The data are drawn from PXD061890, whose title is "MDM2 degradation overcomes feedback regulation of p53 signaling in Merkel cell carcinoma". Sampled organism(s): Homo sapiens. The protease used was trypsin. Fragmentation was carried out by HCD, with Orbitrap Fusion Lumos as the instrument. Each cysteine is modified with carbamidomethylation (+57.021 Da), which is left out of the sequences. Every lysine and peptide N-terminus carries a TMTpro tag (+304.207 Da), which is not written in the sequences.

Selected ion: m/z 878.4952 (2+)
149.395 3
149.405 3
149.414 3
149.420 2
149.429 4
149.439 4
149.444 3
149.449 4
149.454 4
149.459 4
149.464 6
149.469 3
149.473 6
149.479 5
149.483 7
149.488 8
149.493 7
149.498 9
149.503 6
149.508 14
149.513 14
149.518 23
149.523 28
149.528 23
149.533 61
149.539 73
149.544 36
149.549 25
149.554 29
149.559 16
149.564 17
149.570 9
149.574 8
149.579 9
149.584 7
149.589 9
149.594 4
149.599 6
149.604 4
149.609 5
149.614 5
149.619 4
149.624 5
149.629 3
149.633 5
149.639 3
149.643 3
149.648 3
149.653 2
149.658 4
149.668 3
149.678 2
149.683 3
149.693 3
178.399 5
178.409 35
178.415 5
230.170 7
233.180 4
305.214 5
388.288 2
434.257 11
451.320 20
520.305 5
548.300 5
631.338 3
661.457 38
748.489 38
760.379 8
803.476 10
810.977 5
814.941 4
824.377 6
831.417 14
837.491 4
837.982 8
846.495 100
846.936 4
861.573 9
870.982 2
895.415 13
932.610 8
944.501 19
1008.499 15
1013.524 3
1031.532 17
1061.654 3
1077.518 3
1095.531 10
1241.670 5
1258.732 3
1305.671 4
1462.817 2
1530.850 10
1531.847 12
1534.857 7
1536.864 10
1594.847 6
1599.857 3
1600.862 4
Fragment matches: cleaved tag at 305.214, b1 at 434.257, y1 at 451.320, a2 at 520.305, b2 at 548.300, b3-CH4SO at 631.338, y3 at 661.457, y4 at 748.489, b4-CH4SO at 760.379, b4 at 824.377, b5-CH4SO at 831.417, parent-CH4SO++ at 846.495, y5 at 861.573, b5 at 895.415, y6 at 932.610, b6-CH4SO at 944.501, b6 at 1008.499, b7-CH4SO at 1031.532, y7 at 1061.654, b7-H2O at 1077.518, b7 at 1095.531, b9-CH4SO at 1241.670, y9-CH4SO at 1258.732, b9 at 1305.671
Best hit: ENM[Oxidation]EAISPLK - confident
Modifications: oxidation on M3
Calculated monoisotopic mass: 1754.9734 Da
Precursor error: +1.4 ppm
Protein match: Actin-like protein 6A (ACTL6A, O96019)
Protein positions: 80-89
Taxon: Homo sapiens
Precursor neutral mass: 1754.976 Da
Residues whose order the peaks leave open: P8-L9